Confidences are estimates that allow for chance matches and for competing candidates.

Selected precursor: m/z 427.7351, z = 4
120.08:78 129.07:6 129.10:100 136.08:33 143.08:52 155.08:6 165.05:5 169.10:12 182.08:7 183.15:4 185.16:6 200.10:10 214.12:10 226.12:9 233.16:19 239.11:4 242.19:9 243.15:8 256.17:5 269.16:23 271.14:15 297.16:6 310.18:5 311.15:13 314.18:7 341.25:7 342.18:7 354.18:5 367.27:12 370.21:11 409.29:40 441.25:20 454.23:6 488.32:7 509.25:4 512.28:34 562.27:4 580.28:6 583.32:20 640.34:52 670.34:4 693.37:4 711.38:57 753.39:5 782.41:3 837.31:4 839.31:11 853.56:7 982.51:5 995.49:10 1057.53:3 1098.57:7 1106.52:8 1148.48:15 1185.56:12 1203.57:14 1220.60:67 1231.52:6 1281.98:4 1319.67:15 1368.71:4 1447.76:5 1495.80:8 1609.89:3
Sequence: FIKVPQNQNGKSKGY
Confidence: confident
Modified residues: none
Elemental formula: C77H122N22O22
Monoisotopic mass: 1706.9104 Da
Explained intensity: 29%
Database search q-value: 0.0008
Observed mass: 1706.911 Da
Stretches of unproven order: F1-I2, N7-Q8, N9-K11, S12-G14
Annotation: 120.08 (Imm-F) | 1220.60 (y11) | 136.08 (Imm-Y) | 233.16 (a2) | 1319.67 (y12) | 1203.57 (y11-17) | 995.49 (y9) | 1106.52 (y10-17) | 488.32 (b4) | 182.08 (y1) | 341.25 (internal IKV) | 454.23 (y4) | 753.39 (y7) | 1447.76 (y13) | 562.27 (y10^2)
Probably mixed in: AAAGAAATHL, 2+, precursor 427.23. Ions: 143.08 (b2) | 214.12 (b3) | 269.16 (y2) | 271.14 (b4) | 342.18 (b5) | 370.21 (y3) | 441.25 (y4) | 512.28 (y5) | 583.32 (y6) | 640.34 (y7) | 711.38 (y8) | 782.41 (y9)

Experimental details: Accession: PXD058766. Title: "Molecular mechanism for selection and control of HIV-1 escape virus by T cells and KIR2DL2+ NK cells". Organisms in this study: Homo sapiens and Human immunodeficiency virus 1. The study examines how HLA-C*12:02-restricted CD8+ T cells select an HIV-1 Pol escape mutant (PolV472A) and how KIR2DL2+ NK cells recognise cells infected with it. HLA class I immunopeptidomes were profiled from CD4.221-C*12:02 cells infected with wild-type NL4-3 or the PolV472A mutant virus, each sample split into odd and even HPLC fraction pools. The sample: strain: CD4.221-C*12:02; material: B lymphoblastoid cells; treatment: HIV-1 NL4-3 PolV472A infection; genotype: virus Pol V472A mutant; time: 3 days post infection; extract: HLA class I peptides (W6/32 immunoprecipitation); fraction: odd fraction pool. No protease step here; the peptides were measured undigested. Mass spectrometer: Q Exactive HF.